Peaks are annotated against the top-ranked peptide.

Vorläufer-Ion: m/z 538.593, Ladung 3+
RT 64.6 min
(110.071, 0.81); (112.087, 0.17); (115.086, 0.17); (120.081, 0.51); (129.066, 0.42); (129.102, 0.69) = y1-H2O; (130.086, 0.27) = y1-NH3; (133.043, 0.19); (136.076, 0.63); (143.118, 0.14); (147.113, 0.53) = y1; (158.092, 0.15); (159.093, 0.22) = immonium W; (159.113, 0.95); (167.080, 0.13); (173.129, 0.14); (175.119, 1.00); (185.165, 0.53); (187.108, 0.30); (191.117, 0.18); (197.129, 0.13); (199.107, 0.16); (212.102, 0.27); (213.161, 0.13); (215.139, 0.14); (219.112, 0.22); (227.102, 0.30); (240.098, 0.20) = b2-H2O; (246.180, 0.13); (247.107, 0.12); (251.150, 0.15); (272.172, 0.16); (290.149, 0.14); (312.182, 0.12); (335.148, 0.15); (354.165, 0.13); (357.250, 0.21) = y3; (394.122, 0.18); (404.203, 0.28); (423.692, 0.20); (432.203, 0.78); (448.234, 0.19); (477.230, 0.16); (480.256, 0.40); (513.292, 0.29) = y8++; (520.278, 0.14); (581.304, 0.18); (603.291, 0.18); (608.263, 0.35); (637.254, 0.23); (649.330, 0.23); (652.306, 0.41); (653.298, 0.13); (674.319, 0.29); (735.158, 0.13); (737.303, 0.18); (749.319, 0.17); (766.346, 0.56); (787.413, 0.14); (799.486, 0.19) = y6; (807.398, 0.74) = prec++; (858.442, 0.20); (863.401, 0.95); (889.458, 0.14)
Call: EQEDSPEWQKPLK (probable)
Modified residues: none
Elemental formula: C71H108N18O25
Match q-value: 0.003
Taxon: Mus musculus
Precursor neutral mass: 1612.757 Da

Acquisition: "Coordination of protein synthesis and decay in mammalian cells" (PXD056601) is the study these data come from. In terms of species, the sample is from Mus musculus. Digestion was done with trypsin. Mass spectrometer Orbitrap Exploris 480, fragmentation HCD.